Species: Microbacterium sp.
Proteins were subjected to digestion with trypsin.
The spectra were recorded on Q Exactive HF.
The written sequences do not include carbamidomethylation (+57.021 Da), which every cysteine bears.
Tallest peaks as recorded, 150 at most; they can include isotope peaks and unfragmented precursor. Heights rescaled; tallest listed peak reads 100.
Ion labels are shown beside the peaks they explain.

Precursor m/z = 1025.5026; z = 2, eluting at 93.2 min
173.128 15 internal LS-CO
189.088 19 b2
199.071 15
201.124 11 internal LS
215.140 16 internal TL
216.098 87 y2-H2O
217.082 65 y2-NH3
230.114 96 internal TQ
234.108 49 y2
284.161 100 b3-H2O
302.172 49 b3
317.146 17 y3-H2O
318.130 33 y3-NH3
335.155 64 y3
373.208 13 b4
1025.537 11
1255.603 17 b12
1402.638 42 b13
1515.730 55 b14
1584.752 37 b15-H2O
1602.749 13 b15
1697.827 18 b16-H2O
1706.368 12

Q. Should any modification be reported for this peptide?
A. Yes. To be listed: deamidation on N6.

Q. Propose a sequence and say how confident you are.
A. STLATN(deam)GTLHEEFLSLTQS
Reliability: probable, 85%
Runners-up: something else [outside chance, 15%]

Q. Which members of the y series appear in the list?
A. y2 and y3.

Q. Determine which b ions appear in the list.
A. b2, b3, b4, b12, b13, b14 and b15.

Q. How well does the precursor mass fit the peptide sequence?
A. The m/z calculates to 1025.5024, so the error is +0.2 ppm.

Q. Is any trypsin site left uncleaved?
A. It has none.